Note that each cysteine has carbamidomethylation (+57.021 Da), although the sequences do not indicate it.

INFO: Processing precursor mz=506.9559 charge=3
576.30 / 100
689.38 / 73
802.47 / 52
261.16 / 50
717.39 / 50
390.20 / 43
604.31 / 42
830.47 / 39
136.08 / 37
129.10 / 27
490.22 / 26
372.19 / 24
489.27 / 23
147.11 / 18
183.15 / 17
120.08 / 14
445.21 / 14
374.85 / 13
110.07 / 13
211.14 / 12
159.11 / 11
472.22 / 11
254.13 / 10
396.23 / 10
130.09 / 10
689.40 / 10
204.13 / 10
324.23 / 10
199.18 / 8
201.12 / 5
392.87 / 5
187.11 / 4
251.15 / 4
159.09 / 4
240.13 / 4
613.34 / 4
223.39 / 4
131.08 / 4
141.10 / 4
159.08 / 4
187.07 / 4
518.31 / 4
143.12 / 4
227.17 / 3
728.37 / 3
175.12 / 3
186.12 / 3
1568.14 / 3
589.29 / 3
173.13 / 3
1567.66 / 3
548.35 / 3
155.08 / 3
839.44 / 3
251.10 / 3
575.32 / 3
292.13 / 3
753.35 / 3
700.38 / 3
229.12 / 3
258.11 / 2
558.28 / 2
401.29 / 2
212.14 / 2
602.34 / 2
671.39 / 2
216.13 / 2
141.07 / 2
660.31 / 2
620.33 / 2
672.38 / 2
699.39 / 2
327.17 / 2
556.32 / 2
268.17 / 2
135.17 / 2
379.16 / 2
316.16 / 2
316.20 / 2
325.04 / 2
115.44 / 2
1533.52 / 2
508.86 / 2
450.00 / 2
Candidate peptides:
1) KSYQPLLLSVEGGK - 99%
Formula: C69H115N17O21
Monoisotopic mass: 1517.8453 Da
Precursor error: +0.3 ppm
Order taken from the database: K1-S2, Y3-Q4
Labelled peaks: 129.10 y1-H2O, 130.09 y1-NH3, 131.08 y3^2, 136.08 imm. Y, 147.11 y1, 159.08 int EG-CO, 173.13 int LS-CO, 183.15 int PL-CO, 186.12 y2-H2O, 187.07 int EG, 187.11 y2-NH3, 199.18 int LL-CO, 201.12 int LS, 204.13 y2, 211.14 int PL, 216.13 b2, 227.17 int LL, 229.12 int VE, 251.10 int SY, 254.13 b4^2, 261.16 y3, 292.13 int YQ, 324.23 int PLL, 372.19 y4-H2O, 379.16 int SYQ, 390.20 y4, 489.27 y5, 558.28 y6-H2O, 576.30 y6, 604.31 b5, 689.38 y7, 689.40 a6, 699.39 b6-H2O, 717.39 b6, 802.47 y8, 830.47 b7

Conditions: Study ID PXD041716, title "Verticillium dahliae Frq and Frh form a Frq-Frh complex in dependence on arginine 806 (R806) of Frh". Organism of origin: Verticillium dahliae JR2. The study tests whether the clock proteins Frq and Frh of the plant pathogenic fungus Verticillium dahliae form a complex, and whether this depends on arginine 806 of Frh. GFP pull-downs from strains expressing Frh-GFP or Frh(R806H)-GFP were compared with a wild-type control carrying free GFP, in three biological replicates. Recorded for this sample: strain: JR2; material: mycelium; medium: simulated xylem medium; time: 2 days; extract: GFP pull-down eluate. Peptides were produced with trypsin as the protease. The instrument used was Q Exactive HF. Charge deconvolution was applied to those fragments whose charge was readable.